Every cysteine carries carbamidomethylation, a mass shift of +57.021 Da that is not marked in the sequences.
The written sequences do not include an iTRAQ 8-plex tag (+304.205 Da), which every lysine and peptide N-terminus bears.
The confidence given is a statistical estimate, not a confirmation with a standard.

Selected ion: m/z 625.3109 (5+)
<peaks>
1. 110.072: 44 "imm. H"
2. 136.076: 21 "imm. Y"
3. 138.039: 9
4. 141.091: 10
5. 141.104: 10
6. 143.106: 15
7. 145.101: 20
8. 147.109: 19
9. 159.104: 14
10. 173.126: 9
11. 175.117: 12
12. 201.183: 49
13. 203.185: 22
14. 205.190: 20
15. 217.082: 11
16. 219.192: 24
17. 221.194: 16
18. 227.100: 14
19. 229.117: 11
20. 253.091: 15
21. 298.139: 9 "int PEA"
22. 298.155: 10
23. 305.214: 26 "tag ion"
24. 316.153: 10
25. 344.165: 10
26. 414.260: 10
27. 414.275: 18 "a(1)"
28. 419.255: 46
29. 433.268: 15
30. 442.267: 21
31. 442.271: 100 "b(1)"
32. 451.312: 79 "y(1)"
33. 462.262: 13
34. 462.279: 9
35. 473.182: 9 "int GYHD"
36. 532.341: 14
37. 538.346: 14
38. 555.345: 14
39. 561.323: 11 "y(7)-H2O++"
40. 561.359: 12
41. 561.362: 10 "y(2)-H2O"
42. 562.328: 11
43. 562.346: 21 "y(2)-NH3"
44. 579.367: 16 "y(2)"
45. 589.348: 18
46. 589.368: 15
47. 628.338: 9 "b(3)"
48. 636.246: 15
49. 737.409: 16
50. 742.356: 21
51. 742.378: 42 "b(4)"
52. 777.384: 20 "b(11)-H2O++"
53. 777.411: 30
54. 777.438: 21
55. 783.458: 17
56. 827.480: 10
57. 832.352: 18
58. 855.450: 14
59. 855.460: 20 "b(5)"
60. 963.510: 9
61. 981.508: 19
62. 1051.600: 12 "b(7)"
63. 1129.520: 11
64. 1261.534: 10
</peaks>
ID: HEGNLPVYGYHDPEAFVNSIQK, probability 0.90
Modifications: only the fixed ones
Calculated mass: 3121.6083 Da
Intensity explained: 38%
Cleavages seen: 7 of 21
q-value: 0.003
Taxon: Arachis hypogaea
Precursor neutral mass: 3121.518 Da

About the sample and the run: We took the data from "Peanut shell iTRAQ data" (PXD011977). The sample was sourced from Arachis hypogaea. Experimental condition: run type: fraction series; material: shell; extract: high-pH reversed-phase peptide fraction; itraq channels: mixed treatment conditions. Proteins were subjected to digestion with trypsin. The measurements were made on TripleTOF 5600.